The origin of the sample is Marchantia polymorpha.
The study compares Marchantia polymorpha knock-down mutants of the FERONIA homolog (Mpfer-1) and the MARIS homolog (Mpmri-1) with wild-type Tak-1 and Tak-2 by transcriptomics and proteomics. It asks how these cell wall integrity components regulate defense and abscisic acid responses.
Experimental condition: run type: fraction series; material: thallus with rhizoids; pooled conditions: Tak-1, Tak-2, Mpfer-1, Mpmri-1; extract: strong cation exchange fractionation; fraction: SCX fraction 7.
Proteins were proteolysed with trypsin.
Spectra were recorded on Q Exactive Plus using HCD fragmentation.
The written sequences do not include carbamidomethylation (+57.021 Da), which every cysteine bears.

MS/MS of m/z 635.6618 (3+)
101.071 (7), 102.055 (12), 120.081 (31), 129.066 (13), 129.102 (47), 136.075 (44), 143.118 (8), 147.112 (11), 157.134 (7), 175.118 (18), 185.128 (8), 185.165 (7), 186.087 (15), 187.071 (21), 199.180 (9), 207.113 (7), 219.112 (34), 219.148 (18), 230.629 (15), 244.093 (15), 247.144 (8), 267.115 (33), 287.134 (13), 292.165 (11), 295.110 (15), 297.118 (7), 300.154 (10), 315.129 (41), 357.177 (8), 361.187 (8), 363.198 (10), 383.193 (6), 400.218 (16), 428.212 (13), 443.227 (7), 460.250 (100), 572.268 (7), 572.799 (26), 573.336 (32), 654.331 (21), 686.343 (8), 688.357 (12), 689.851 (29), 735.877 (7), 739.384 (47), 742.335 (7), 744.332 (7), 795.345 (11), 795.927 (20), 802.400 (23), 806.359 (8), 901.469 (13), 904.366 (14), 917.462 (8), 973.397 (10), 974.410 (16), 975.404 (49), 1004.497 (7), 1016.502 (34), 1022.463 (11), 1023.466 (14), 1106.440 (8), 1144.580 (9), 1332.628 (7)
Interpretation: AGGEIVAYKDVNDIPTSR (0.99)
Monoisotopic mass: 1903.9640 Da
Explained intensity: 61%
Bonds covered: 16 of 17
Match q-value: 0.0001
Neutral mass: 1903.964 Da
Labelled peaks: y1 at 175.12 | y3 at 363.20 | y4 at 460.25 | y4++ at 230.63 | y5 at 573.34 | y6 at 688.36 | y7 at 802.40 | y8 at 901.47 | y9 at 1016.50 | y10 at 1144.58 | y10++ at 572.80 | y11++ at 654.33 | y12++ at 689.85 | y13++ at 739.38 | y14++ at 795.93 | y17++ at 917.46 | b2 at 129.07 | b3 at 186.09 | b4 at 315.13 | b5 at 428.21 | b10 at 1004.50 | b13 at 1332.63 | y4-NH3 at 443.23 | b4-H2O at 297.12 | a2 at 101.07 | a4 at 287.13 | a5 at 400.22 | int. GE at 187.07 | int. GGE at 244.09 | int. YK at 292.17 | int. GEI at 300.15 | int. GGEI at 357.18 | imm E at 102.06 | imm Y at 136.08